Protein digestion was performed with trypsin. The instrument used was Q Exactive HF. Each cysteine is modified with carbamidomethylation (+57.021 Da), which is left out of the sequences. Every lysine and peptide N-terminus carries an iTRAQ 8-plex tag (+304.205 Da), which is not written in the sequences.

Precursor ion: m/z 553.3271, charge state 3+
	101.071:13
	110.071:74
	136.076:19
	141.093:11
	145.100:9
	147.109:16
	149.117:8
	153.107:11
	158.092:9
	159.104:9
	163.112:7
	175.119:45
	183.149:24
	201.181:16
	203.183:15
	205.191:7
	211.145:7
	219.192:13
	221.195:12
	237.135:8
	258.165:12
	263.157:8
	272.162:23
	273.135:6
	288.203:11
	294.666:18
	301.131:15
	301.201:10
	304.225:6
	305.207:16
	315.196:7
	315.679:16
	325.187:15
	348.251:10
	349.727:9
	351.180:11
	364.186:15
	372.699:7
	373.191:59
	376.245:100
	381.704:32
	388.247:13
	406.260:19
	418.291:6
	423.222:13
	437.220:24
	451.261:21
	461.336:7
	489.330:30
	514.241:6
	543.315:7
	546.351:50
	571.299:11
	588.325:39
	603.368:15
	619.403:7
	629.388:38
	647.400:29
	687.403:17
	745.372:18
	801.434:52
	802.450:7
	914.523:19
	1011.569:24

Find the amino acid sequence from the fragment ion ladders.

A precursor at m/z 553.3271 with charge 3+ means a neutral mass of 1656.959 Da.

Here is the y series, read from the C-terminus and starting from water plus a proton (19.018):
y1 175.119: +156.101 = R
y2 288.203: +113.084 = L/I
y3 451.261: +163.058 = Y
y4 588.325: +137.064 = H
y5 687.403: +99.078 = V
y6 801.434: +114.031 = N
y7 914.523: +113.089 = L/I
y8 1011.569: +97.046 = P
End of the y ladder to MH+: 646.40 = a gap, perhaps R + W, after taking off the terminal +304.21

b ions: N-terminus first, starting mass one proton (1.007):
b1 376.245: +375.238 = A with the terminal +304.21
b2 489.330: +113.085 = L/I
b3 546.351: +57.021 = G
b4 647.400: +101.049 = T

For the matched peptide, ALGTPLNVHYLR, the calculated mass is 1656.962 Da. The ladders do not distinguish L from I.

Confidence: high
Peaks accounted for:
m/z 175.119: y1
m/z 288.203: y2
m/z 451.261: y3
m/z 588.325: y4
m/z 294.666: y4++
m/z 687.403: y5
m/z 801.434: y6
m/z 914.523: y7
m/z 1011.569: y8
m/z 376.245: b1
m/z 489.330: b2
m/z 546.351: b3
m/z 647.400: b4
m/z 158.092: y1-NH3
m/z 571.299: y4-NH3
m/z 629.388: b4-H2O
m/z 348.251: a1
m/z 461.336: a2
m/z 619.403: a4
m/z 183.149: internal-PL-CO
m/z 211.145: internal-PL
m/z 237.135: internal-VH
m/z 272.162: internal-LGT
m/z 273.135: internal-HY-CO
m/z 301.131: internal-HY
m/z 325.187: internal-PLN
m/z 514.241: internal-NVHY
m/z 110.071: imm H
m/z 136.076: imm Y